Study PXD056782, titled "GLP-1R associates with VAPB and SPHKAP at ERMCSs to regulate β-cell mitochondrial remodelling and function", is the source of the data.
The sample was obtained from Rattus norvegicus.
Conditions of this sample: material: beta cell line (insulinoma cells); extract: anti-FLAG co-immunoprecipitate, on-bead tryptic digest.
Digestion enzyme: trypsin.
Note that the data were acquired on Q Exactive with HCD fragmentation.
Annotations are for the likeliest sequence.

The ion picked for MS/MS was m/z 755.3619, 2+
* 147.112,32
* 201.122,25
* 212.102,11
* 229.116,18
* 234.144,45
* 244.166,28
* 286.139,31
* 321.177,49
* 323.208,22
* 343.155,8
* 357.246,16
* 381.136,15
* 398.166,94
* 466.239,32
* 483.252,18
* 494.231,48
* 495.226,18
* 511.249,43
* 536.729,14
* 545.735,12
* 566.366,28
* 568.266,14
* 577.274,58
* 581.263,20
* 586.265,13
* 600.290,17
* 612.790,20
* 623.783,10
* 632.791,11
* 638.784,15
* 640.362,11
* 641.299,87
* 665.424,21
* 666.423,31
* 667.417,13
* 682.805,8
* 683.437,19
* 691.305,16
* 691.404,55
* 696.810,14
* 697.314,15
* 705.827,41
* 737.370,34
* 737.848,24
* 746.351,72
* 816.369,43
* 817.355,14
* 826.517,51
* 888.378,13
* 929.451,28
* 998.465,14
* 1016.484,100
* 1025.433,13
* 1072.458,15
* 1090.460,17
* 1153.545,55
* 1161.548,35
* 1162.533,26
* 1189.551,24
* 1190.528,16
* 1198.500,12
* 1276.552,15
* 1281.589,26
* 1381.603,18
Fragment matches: 147.112 (y1+); 234.144 (y2+); 321.177 (y3+); 816.369 (y8+); 929.451 (y9+); 1016.484 (y10+); 1153.545 (y11+); 577.274 (y11++); 612.790 (y12++); 1281.589 (y13+); 641.299 (y13++); 705.827 (y14++); 229.116 (b2+); 286.139 (b3+); 494.231 (b5+); 581.263 (b6+); 1090.460 (b11+); 545.735 (b11++); 1189.551 (b12+); 638.784 (b13++); 998.465 (y10-H2O+); 568.266 (y11-H2O++); 632.791 (y13-NH3++); 696.810 (y14-H2O++); 697.314 (y14-NH3++); 1072.458 (b11-H2O+); 536.729 (b11-H2O++); 586.265 (b12-H2O++); 201.122 (a2+); 466.239 (a5+); 1161.548 (a12+); 746.351 (p-H2O++)
Likeliest peptide: VEGAHSLSEASVSSK, carrying a sodium ion in place of a proton (+21.982 Da) at an undetermined site (prob. 90%)